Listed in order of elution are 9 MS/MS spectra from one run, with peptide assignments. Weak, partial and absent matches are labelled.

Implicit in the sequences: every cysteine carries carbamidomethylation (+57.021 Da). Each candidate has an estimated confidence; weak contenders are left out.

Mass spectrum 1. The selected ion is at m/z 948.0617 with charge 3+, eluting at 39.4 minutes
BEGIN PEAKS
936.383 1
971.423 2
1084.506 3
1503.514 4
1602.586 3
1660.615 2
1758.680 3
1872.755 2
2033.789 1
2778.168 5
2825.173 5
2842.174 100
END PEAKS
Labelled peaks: y8 971.423 | y9 1084.506 | b13 1503.514 | b14 1602.586 | b16 1758.680 | b17(2+) 936.383 | precursor 2842.174
Top hit: TSSQM(+15.99)HSCSHDNDVGVICSGYTDLR [60%]

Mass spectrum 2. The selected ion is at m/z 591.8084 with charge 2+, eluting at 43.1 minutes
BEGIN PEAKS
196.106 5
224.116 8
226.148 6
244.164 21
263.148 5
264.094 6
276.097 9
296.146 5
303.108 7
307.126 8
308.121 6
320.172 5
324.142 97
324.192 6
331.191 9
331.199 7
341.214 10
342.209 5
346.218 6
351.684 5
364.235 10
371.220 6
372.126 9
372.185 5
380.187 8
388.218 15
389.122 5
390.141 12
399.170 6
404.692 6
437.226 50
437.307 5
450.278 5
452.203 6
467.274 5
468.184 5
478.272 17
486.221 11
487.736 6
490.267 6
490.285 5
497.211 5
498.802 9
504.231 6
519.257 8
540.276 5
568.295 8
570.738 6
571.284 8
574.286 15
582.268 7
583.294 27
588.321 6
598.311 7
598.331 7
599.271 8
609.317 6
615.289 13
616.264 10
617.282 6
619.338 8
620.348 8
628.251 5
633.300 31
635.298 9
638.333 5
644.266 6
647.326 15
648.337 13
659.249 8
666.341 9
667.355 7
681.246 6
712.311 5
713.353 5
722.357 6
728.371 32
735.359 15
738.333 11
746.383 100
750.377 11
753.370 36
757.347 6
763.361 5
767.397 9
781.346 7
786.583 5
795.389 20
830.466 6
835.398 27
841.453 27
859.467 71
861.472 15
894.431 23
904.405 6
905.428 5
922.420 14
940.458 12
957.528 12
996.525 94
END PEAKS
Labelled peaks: y2 244.164 | y3 331.199 | y4 388.218 | y5 519.257 | y6 633.300 | y7 746.383 | y8 859.467 | y9 996.525 | b2 324.142 | b3 437.226 | b6 795.389 | y6-H2O 615.289 | y7-H2O 728.371 | y8-H2O 841.453 | b5-NH3 647.326 | b8-NH3 922.420 | a2 296.146 | a6 767.397 | precursor-NH3(2+) 583.294 | int MGS 276.097 | int NMG 303.108 | int LIN 341.214 | int HLI 364.235 | int NMGS 390.141 | int HLIN 478.272
Top hit: WHLINMGSPK [99%]
Error: +0.6 ppm

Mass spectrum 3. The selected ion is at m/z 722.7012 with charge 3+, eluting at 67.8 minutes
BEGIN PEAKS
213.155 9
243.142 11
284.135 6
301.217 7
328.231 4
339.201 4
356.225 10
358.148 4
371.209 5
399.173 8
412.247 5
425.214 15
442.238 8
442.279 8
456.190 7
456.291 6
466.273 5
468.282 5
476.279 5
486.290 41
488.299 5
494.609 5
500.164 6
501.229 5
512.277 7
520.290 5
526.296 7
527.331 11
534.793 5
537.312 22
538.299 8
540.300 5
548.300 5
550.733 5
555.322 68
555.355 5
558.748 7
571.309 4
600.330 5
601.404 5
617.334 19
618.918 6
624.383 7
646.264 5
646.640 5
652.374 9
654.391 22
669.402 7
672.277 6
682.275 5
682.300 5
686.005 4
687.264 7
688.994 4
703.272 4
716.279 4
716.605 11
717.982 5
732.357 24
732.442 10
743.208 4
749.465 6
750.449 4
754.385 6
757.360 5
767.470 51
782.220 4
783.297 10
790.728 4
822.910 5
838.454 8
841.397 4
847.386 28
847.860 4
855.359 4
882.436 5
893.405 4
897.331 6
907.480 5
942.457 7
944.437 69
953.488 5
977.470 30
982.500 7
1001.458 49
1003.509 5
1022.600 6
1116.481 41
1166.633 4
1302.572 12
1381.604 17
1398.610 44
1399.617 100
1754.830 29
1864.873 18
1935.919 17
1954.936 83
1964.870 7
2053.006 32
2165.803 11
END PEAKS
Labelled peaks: y4 486.290 | y5 617.334 | y6 732.357 | y7 847.386 | y8 944.437 | y9 1001.458 | y9(2+) 501.229 | y10 1116.481 | y10(2+) 558.748 | y11 1302.572 | y12 1399.617 | y15 1754.830 | y17(2+) 977.470 | y18 2053.006 | b5 526.296 | b6 654.391 | b7 767.470 | y4-H2O 468.282 | y12-H2O 1381.604 | y16-H2O 1864.873 | y17-H2O 1935.919 | b7-H2O 749.465 | b7-NH3 750.449 | int NK 243.142 | int AQNK 442.238 | int PWDG 456.190
Top hit: LVAQNKLPWDGPDDMPLEK [99%]
Error: -0.4 ppm

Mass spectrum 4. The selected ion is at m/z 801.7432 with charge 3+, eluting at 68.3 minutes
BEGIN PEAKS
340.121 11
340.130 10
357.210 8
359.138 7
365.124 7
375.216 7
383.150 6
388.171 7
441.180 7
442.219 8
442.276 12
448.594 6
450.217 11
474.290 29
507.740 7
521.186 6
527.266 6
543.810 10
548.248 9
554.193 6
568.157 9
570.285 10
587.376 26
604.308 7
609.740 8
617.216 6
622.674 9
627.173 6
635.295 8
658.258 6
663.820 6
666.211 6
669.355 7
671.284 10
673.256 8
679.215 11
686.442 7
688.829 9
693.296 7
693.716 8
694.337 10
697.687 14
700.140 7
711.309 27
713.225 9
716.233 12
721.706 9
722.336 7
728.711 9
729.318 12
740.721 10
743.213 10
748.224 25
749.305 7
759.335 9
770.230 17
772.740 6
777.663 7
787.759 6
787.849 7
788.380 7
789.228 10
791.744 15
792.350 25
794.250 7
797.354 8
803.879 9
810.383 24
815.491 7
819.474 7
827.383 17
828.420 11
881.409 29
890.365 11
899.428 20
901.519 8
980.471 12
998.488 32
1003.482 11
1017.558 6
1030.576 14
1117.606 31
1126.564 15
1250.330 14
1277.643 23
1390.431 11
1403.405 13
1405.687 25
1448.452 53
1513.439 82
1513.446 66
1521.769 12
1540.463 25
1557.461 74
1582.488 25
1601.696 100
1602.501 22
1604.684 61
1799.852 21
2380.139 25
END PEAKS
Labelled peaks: y3 375.216 | y4 474.290 | y5 587.376 | y6 686.442 | y8 901.519 | y9 1030.576 | y10 1117.606 | y11 1277.643 | y12 1405.687 | b7 729.318 | b9 899.428 | b10 998.488 | b11 1126.564 | y3-H2O 357.210 | y12-H2O(2+) 694.337 | b3-NH3 340.130 | b4-NH3 441.180 | b7-H2O 711.309 | b8-H2O 810.383 | b9-H2O 881.409 | b10-H2O 980.471
Top hit: QPMTPSSVAVQCSESQVLVEVK [90%]
Error: +10.7 ppm

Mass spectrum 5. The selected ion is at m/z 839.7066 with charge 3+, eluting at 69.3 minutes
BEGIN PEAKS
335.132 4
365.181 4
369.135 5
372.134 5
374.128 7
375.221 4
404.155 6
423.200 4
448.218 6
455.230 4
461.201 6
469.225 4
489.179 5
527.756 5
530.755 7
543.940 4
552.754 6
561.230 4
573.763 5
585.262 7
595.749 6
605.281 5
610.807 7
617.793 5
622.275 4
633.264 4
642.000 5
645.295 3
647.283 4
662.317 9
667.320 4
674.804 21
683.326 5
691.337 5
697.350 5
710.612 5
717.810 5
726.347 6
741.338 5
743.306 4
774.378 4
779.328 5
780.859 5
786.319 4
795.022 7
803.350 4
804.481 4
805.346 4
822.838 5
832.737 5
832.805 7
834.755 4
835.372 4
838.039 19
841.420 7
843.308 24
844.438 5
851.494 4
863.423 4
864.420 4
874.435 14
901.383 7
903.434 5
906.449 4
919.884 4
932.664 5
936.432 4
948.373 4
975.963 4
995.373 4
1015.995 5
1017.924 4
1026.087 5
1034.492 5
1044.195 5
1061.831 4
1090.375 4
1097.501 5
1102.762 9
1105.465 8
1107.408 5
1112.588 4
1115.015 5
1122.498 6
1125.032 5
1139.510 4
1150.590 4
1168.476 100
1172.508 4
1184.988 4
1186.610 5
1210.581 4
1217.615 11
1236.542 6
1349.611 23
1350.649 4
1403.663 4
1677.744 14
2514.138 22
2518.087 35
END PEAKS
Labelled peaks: y7 843.308 | y10 1168.476 | b4 469.225 | b7 803.350 | b10 1122.498 | b11 1236.542 | b12 1349.611 | y13-H2O(2+) 717.810 | b6-H2O 622.275 | b7-NH3 786.319 | b10-NH3 1105.465 | b10-H2O(2+) 552.754 | int NGY 335.132 | int INGY 448.218
Top hit: MHSINGYVYGNLPDLSM(+15.99)CMGNK [55%]; else MHSINGYVYGNLPDLSMCM(+15.99)GNK [35%]
Positional isomers that this scan does not fully resolve.

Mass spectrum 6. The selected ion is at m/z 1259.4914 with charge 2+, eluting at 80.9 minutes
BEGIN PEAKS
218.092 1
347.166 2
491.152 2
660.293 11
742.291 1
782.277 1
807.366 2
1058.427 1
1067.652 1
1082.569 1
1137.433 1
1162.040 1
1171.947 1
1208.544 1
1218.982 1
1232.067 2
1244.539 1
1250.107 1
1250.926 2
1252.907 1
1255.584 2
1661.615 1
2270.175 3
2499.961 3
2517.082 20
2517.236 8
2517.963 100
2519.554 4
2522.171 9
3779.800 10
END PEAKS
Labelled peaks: y3 347.166 | y6 660.293 | y7 807.366 | b6 742.291 | b4-NH3 491.152 | b7-NH3 782.277 | a2 218.092 | precursor 2517.963
Top hit: NMFDSFGPYM(+15.99)GSDMDFPSEDGR [30%]; else NMFDSFGPYMGSDM(+15.99)DFPSEDGR [30%]
Positional isomers that this scan does not fully resolve.

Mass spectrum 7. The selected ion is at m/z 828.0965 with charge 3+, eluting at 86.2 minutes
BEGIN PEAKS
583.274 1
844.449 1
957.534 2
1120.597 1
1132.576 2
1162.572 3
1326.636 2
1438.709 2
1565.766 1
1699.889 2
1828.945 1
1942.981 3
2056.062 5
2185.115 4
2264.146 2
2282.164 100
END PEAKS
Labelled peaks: y7 844.449 | y8 957.534 | y9 1120.597 | y14 1699.889 | y15 1828.945 | y16 1942.981 | y17 2056.062 | y18 2185.115 | y19 2282.164 | y19-H2O 2264.146 | y19-H2O(2+) 1132.576 | int PEINE 583.274
Top hit: SIPEINESLEHLYLQVNEINK [90%]
Error: -3.0 ppm

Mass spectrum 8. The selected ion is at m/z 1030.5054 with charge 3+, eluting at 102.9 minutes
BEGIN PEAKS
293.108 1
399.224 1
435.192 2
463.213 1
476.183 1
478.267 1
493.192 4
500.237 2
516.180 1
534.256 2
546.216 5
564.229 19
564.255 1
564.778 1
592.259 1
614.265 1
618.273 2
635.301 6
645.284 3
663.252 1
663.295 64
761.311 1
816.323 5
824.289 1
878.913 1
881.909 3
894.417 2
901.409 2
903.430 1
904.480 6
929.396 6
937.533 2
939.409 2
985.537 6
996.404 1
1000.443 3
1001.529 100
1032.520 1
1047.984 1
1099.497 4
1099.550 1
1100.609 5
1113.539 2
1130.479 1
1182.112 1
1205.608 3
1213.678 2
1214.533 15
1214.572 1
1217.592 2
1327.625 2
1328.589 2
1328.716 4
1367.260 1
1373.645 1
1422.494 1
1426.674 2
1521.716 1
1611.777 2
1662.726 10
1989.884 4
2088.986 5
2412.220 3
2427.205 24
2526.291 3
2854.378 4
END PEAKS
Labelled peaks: y4 478.267 | y8 904.480 | y9 1001.529 | y10 1100.609 | y11 1213.678 | y12 1328.716 | y22 2427.205 | y23 2526.291 | b4 493.192 | b5 564.229 | b6 663.295 | b15 1662.726 | b18 1989.884 | b19 2088.986 | y9-CH4SO 937.533 | y22-NH3(2+) 1205.608 | b5-H2O 546.216 | b6-H2O 645.284 | b10-NH3 1099.497 | a6 635.301 | int DIAV 399.224 | int CSDI 476.183
Top hit: EAEYAVPIQDCSDIAVDIVPPSLEAM(+15.99)LK [90%]
Error: -1.3 ppm

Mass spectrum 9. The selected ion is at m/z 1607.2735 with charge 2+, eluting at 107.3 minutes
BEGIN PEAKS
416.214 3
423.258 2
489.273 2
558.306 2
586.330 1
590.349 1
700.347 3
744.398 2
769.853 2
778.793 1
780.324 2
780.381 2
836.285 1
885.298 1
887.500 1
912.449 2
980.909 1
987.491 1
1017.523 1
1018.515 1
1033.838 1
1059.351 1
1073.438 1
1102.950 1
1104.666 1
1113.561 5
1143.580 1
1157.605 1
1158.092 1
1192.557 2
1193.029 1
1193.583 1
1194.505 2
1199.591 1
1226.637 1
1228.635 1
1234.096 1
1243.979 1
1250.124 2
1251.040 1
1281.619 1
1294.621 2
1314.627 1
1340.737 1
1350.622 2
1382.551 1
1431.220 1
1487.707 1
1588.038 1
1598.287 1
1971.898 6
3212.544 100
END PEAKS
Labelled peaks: y3 423.258 | y4 586.330 | y9 1113.561 | y10 1226.637 | b7 700.347 | b10 1017.523 | b12 1294.621 | precursor-H2O(2+) 1598.287
Top hit: EISGVVDAVFNYGDNMYIIQGDQVYIYK [90%]
Error: -1.6 ppm

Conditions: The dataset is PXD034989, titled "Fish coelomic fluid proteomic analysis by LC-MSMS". Digested with trypsin. Run on timsTOF Pro.